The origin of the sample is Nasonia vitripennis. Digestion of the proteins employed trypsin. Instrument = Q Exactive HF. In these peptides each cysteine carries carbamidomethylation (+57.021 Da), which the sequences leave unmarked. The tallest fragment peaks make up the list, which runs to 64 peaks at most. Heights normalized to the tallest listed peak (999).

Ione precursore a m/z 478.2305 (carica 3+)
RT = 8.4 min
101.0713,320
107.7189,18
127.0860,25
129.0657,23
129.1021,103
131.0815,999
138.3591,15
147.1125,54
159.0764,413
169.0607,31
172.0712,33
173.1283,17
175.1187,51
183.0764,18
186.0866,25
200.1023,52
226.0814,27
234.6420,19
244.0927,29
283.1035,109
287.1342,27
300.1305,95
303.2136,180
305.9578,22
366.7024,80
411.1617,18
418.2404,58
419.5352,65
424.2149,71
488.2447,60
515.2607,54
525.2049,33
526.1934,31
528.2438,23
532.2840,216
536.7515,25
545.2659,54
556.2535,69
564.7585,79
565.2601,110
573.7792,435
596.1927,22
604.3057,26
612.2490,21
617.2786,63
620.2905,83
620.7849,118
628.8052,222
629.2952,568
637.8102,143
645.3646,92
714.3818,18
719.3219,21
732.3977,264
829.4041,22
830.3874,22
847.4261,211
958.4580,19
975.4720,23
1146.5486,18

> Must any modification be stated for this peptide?
No, none.

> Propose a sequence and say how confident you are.
SAQGNQDSLNDRK
Match confidence: 99%

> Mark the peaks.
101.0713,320 [Imm-Q]
107.7189,18 [?]
127.0860,25 [?]
129.0657,23 [?]
129.1021,103 [y1-H2O]
131.0815,999 [a2]
138.3591,15 [?]
147.1125,54 [y1]
159.0764,413 [b2]
169.0607,31 [?]
172.0712,33 [GN internal]
173.1283,17 [?]
175.1187,51 [?]
183.0764,18 [?]
186.0866,25 [QG internal]
200.1023,52 [AQ internal]
226.0814,27 [?]
234.6420,19 [?]
244.0927,29 [QD internal]
283.1035,109 [?]
287.1342,27 [b3]
300.1305,95 [QGN internal]
303.2136,180 [y2]
305.9578,22 [?]
366.7024,80 [y6++]
411.1617,18 [?]
418.2404,58 [y3]
419.5352,65 [?]
424.2149,71 [y7++]
488.2447,60 [y8++]
515.2607,54 [y4-NH3]
525.2049,33 [?]
526.1934,31 [?]
528.2438,23 [?]
532.2840,216 [y4]
536.7515,25 [y9-NH3++]
545.2659,54 [y9++]
556.2535,69 [?]
564.7585,79 [?]
565.2601,110 [y10-NH3++]
573.7792,435 [y10++]
596.1927,22 [?]
604.3057,26 [?]
612.2490,21 [?]
617.2786,63 [?]
620.2905,83 [?]
620.7849,118 [?]
628.8052,222 [y11-H2O++]
629.2952,568 [y11-NH3++]
637.8102,143 [y11++]
645.3646,92 [y5]
714.3818,18 [y6-H2O]
719.3219,21 [?]
732.3977,264 [y6]
829.4041,22 [?]
830.3874,22 [?]
847.4261,211 [y7]
958.4580,19 [y8-NH3]
975.4720,23 [?]
1146.5486,18 [y10]

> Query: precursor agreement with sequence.
Calculated m/z: 478.2307; error: -0.4 ppm.